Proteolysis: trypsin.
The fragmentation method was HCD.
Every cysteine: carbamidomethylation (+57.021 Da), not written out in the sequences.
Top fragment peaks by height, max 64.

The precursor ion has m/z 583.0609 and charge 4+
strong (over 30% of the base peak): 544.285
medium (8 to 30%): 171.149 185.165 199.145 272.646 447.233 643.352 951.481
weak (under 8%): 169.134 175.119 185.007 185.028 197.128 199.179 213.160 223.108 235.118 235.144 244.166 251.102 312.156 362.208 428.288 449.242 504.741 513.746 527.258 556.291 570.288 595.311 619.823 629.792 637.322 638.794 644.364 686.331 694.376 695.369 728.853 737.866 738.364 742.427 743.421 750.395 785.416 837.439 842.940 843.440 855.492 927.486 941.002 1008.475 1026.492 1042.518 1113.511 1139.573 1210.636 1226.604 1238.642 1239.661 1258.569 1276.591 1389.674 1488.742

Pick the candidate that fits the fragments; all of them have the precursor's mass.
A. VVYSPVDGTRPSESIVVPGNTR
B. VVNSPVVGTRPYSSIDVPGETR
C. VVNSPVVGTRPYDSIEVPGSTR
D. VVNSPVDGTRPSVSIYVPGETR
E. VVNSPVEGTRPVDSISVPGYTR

Choice A, VVYSPVDGTRPSESIVVPGNTR.

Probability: 99%
Peak identities:
int. PV-CO: 169.134
a(2): 171.149
y(1): 175.119
int. IV-CO: 185.165
int. PV: 197.128
b(2): 199.145
int. IV: 213.160
int. YS-CO: 223.108
int. YS: 251.102
y(5)²⁺: 272.646
int. PVD: 312.156
b(3): 362.208
y(4): 447.233
b(4): 449.242
y(5)-NH3: 527.258
y(5): 544.285
y(17)³⁺: 595.311
y(12)-NH3²⁺: 619.823
y(6): 643.352
b(14)-H2O²⁺: 728.853
b(14)²⁺: 737.866
b(14)²⁺ M+1: 738.364
y(7): 742.427
y(15)²⁺: 785.416
y(16)²⁺: 842.940
y(16)²⁺ M+1: 843.440
y(18)²⁺: 941.002
y(12)-NH3: 1238.642